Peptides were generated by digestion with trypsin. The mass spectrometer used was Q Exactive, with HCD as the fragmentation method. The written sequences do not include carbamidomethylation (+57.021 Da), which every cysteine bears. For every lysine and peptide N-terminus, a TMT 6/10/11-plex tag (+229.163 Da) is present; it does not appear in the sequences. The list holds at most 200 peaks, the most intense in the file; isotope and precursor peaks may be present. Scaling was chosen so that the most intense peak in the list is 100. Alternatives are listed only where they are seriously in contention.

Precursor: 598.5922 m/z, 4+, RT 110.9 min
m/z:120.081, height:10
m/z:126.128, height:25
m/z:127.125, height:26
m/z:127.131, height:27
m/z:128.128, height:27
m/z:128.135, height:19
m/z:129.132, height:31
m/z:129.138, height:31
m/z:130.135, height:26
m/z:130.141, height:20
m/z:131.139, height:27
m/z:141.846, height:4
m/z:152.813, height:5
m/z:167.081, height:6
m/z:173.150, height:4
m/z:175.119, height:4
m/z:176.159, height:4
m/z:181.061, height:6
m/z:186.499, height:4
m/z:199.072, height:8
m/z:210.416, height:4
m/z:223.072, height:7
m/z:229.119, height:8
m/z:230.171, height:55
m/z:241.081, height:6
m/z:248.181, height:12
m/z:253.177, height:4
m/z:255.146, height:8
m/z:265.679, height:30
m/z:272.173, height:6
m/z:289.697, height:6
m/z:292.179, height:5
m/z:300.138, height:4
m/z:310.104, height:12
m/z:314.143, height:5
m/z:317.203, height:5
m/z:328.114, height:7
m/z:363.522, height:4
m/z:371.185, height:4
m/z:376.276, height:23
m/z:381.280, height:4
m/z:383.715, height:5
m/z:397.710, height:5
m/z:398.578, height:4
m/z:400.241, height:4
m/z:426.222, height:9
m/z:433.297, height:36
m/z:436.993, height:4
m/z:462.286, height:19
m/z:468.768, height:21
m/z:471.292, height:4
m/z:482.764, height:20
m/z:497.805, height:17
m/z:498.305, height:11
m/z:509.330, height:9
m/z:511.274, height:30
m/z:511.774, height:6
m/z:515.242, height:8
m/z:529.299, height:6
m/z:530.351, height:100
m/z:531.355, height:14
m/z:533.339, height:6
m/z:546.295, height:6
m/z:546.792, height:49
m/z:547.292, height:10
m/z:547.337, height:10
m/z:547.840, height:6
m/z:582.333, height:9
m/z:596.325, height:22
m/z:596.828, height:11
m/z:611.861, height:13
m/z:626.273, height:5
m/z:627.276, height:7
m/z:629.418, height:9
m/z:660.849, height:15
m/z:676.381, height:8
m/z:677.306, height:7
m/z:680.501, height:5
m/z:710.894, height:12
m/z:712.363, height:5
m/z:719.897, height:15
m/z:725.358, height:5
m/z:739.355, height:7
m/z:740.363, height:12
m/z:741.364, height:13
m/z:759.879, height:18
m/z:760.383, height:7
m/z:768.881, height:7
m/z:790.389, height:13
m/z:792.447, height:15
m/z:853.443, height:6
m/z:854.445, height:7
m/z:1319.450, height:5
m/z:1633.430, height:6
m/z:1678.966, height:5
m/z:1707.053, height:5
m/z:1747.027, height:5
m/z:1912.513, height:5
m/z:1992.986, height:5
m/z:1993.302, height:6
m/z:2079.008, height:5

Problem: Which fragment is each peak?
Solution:
m/z 376.276: y1 +K
m/z 433.297: y2 +G
m/z 530.351: y3 +P
m/z 265.679: y3++
m/z 629.418: y4 +V
m/z 397.710: b5++
m/z 426.222: b6++ +G
m/z 482.764: b7++ +I
m/z 511.274: b8++ +G
m/z 546.792: b9++ +A
m/z 596.325: b10++ +V
m/z 660.849: b11++ +E
m/z 768.881: b13++ +ES
m/z 292.179: b4-H3PO4++
m/z 462.286: b8-H3PO4++
m/z 497.805: b9-H3PO4++
m/z 547.337: b10-H3PO4++
m/z 611.861: b11-H3PO4++
m/z 676.381: b12-H3PO4++
m/z 719.897: b13-H3PO4++
m/z 759.879: b13-H2O++
m/z 229.119: internal VE
m/z 230.171: cleaved tag
m/z 126.128: tag reporter
m/z 127.125: tag reporter
m/z 127.131: tag reporter
m/z 128.128: tag reporter
m/z 128.135: tag reporter
m/z 129.132: tag reporter
m/z 129.138: tag reporter
m/z 130.135: tag reporter
m/z 130.141: tag reporter
m/z 131.139: tag reporter
m/z 498.305: b9-H3PO4++ M+1
m/z 511.774: b8++ M+1
m/z 531.355: y3 M+1
m/z 547.292: b9++ M+1
m/z 547.840: b10-H3PO4++ M+1
m/z 596.828: b10++ M+1
m/z 760.383: b13-H2O++ M+1

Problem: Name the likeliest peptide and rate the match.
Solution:
1) RGS[Phospho]ALGIGAVEESLIVPGK | 0.99

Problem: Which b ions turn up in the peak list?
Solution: b5, b6, b7, b8, b9, b10, b11 and b13.